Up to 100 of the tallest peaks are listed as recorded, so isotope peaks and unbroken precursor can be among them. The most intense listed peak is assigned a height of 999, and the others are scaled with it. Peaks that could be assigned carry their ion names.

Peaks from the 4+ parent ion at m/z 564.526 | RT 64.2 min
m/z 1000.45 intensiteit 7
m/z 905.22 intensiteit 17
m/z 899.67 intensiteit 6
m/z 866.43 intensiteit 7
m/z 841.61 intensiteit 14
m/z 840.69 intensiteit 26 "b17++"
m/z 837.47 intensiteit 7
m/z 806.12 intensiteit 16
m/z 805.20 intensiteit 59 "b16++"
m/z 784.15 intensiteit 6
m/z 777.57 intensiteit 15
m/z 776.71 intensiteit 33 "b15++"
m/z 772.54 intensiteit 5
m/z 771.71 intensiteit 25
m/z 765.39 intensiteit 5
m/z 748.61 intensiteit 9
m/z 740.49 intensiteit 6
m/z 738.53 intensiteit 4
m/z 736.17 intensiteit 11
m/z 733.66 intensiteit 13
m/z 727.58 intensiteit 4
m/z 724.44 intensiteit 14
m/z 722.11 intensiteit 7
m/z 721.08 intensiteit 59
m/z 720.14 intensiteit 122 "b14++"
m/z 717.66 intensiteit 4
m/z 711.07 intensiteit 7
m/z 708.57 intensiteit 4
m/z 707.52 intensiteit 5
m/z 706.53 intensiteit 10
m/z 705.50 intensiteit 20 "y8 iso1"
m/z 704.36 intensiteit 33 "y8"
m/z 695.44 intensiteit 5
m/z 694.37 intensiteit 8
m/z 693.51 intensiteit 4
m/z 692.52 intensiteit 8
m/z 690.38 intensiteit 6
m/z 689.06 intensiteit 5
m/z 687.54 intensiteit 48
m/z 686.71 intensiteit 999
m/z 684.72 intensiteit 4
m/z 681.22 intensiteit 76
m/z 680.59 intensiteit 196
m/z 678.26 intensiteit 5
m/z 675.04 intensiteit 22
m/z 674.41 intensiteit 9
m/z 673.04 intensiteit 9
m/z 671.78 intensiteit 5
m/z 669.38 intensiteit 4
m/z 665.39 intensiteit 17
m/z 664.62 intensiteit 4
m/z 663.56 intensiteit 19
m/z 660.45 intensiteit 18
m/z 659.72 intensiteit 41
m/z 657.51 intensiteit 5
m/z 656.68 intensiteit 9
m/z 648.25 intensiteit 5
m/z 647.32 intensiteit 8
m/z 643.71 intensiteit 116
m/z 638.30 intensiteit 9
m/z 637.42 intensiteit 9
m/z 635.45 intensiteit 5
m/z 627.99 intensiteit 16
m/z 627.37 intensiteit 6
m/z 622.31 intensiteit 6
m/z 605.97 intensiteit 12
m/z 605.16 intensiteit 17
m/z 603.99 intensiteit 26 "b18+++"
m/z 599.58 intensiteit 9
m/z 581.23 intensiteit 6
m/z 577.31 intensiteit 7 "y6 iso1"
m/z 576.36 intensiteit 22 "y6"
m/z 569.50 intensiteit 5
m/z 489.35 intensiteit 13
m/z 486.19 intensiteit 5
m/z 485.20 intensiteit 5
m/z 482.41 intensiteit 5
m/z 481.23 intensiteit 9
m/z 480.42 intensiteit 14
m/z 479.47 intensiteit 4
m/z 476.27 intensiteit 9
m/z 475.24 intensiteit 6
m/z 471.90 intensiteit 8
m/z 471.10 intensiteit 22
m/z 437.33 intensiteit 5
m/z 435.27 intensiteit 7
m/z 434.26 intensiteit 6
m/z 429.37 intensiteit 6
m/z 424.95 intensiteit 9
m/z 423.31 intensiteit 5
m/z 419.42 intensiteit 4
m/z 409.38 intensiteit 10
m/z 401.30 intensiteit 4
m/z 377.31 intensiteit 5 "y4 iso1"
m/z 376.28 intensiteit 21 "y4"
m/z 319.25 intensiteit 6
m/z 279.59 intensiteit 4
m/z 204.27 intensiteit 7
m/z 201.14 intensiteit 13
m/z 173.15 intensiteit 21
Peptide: LDDNHGHGTHIAGIIGAEAGN(+0.98)GK
Estimated probability: 75%

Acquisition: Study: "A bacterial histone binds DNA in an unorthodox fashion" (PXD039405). Experimental condition: organism: Bdellovibrio bacteriovorus; material: cells; extract: sucrose gradient top fraction (soluble cytosolic proteins); method: LTQ Orbitrap Velos, CID, 120 min stepped gradient. Peptides were generated by digestion with trypsin. Fragmentation used: CID. Expect fragment mass errors of up to 0.5 m/z.